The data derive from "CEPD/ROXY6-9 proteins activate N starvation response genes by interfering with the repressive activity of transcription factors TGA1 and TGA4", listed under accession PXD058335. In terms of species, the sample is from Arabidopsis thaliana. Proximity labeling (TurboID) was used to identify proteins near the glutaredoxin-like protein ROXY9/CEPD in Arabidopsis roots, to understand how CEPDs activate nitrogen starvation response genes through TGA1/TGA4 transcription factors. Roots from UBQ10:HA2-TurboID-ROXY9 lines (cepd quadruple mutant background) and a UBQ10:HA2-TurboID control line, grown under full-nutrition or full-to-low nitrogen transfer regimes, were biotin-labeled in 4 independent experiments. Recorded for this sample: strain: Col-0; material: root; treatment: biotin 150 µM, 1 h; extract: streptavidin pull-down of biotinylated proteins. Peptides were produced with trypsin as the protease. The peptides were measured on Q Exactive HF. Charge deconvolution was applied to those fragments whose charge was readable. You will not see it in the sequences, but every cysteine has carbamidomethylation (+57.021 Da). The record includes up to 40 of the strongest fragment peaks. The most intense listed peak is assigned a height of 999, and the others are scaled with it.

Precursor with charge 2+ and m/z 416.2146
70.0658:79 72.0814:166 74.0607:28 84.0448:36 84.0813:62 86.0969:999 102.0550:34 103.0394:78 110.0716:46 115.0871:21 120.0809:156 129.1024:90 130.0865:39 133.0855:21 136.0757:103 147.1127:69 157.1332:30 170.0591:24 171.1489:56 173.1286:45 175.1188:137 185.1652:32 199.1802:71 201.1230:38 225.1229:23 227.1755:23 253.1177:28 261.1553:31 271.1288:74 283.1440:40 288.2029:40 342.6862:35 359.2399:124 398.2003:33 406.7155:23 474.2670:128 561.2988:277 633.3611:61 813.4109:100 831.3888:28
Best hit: (ac)-DISDIAR [0.50] or (ac)-DLSDIAR [0.50]
Explained peaks for the leading candidate: 175.1188 is y1+, 359.2399 is y3+, 474.2670 is y4+, 561.2988 is y5+, 271.1288 is b2+, 253.1177 is b2-H2O+, 173.1286 is int IS-CO, 201.1230 is int IS, 86.0969 is Imm-L/I